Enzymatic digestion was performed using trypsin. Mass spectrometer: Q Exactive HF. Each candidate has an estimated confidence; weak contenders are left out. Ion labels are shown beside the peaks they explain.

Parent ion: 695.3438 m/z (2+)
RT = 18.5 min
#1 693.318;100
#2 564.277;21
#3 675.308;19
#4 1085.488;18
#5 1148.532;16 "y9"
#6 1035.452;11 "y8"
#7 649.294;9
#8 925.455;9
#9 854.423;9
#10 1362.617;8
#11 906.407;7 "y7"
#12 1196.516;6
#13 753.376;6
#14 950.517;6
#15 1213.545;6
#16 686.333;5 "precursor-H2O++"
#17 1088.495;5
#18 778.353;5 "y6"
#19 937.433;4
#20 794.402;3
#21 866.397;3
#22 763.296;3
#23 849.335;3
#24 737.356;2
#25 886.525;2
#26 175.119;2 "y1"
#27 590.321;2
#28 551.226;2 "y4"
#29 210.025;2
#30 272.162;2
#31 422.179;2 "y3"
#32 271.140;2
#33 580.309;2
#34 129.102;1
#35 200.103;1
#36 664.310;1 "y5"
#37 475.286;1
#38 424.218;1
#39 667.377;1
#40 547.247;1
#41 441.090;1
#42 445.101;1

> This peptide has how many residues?
11 residues in total.

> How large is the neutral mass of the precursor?
1388.673 Da [(m/z − 1.00728) × 2].

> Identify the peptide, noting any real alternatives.
QLLEQNLESC[Carbamidomethyl]R
Estimated confidence: near certain

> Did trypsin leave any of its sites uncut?
Missed sites: 0.

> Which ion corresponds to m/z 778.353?
Identity of m/z 778.353: y6 - the last 6 residues (NLESCR), charge 1+.

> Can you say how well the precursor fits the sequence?
The calculated m/z equals 695.3432; accordingly, the error equals +0.9 ppm.

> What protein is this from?
Prefoldin subunit 3 (PPAR00522_LOCUS14648, A0A7S0YJW8, Polytomella parva), residues 122 to 132.